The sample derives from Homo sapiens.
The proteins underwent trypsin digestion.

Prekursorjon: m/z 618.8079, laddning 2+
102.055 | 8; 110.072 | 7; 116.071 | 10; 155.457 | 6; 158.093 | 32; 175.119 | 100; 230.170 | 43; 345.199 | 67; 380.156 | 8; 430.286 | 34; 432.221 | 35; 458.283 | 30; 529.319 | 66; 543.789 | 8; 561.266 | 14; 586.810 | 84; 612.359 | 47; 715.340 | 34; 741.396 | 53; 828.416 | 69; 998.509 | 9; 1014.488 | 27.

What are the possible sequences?
(tmt)-DIAM(ox)EQER
Match confidence: 99%

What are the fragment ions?
- imm(E), 102.055
- y1-17, 158.093
- y1, 175.119
- intact tag, 230.170
- b1, 345.199
- a2, 430.286
- y3, 432.221
- b2, 458.283
- b3, 529.319
- y4, 561.266
- parent-64(2+), 586.810
- b4-64, 612.359
- y6-64, 715.340
- b5-64, 741.396

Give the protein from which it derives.
Protein-tyrosine kinase 2-beta (PTK2B, Q14289), residues 688 to 695.